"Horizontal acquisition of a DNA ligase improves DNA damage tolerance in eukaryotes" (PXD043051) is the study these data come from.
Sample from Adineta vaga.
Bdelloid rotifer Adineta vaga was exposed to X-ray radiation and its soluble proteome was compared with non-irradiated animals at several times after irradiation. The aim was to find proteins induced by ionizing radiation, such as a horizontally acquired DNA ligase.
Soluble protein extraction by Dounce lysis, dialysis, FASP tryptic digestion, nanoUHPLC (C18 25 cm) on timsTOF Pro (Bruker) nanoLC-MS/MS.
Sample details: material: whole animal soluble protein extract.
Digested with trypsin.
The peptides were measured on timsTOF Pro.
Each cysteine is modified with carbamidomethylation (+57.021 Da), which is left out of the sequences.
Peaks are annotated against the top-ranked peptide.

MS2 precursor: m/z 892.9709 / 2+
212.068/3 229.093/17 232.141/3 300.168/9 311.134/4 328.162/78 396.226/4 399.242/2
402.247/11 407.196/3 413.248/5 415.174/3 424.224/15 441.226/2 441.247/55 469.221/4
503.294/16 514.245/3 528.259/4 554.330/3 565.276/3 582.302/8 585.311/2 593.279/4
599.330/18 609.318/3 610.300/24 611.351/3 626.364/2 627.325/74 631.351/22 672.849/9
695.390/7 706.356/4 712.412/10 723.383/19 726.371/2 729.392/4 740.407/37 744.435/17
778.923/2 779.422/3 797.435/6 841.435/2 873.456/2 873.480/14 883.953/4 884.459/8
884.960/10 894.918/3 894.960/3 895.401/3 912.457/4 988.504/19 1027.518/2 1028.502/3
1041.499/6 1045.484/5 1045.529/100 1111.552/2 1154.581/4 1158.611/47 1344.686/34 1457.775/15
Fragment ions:
212.068	b2-NH3
229.093	b2
232.141	y2
300.168	a3
311.134	b3-NH3
328.162	b3
399.242	internal-VLW
402.247	y4
413.248	a4
424.224	b4-NH3
441.247	b4
503.294	y5
599.330	a5
609.318	b5-H2O
610.300	b5-NH3
627.325	b5
631.351	y6
672.849	y12++
712.412	a6
723.383	b6-NH3
729.392	y13++
740.407	b6
744.435	y7
778.923	y14++
779.422	b7-H2O
797.435	b7
873.480	y8
884.459	prec-NH3++
884.960	prec-NH3++ 13C
912.457	b8
988.504	y9
1027.518	y10-H2O
1028.502	y10-NH3
1041.499	b9
1045.529	y10
1154.581	b10
1158.611	y11
1344.686	y12
1457.775	y13
Sequences that fit:
1. NNVLWIGDEIQTGLGR	high
Modifications: none; Molecular formula: C78H125N23O25; Theoretical neutral mass: 1783.9217 Da; Error: +3.1 ppm; Backbone bonds with an ion: 12 of 15; Stretches of unproven order: G13-L14, G15-R16